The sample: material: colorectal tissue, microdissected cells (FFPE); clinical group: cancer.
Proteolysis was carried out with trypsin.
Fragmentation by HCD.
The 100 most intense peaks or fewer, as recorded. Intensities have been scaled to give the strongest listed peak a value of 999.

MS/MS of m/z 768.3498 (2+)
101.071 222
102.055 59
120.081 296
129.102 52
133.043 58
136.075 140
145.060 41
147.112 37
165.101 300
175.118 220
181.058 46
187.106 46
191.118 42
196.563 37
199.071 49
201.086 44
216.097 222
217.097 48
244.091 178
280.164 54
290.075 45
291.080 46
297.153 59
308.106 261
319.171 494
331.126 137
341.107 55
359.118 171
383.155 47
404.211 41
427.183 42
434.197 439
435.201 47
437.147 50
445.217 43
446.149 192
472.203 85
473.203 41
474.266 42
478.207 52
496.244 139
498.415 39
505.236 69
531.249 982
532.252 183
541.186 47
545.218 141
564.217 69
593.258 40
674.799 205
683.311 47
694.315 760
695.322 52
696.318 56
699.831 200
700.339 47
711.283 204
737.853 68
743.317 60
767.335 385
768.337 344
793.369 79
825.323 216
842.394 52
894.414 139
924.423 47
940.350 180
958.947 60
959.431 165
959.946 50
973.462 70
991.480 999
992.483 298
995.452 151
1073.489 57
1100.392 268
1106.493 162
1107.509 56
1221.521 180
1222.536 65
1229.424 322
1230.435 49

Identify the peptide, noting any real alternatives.
VSQDDPTVYPN(deam)GSR (secure, 99%)

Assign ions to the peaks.
ion	m/z
y1	175.118
y3	319.171
y4	434.197
y5	531.249
y6	694.315
y9	991.480
y9++	496.244
y11	1221.521
b2	187.106
b5	545.218
b7	743.317
y9-H2O	973.462
b3-H2O	297.153
int GS	145.060
int SQ	216.097
int QD	244.091
int SQD	331.126
int QDD	359.118
int SQDD	446.149
imm(Q)	101.071
imm(Y)	136.075
y4 13C	435.201
y5 13C	532.252
y6 13C	695.322
y9 13C	992.483

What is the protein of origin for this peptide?
4-galactosyl-N-acetylglucosaminide 3-alpha-L-fucosyltransferase FUT6 (FUT6, P51993), residues 36 to 49.

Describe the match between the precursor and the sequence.
Taking 768.3523 as the calculated m/z, the error equals -3.2 ppm.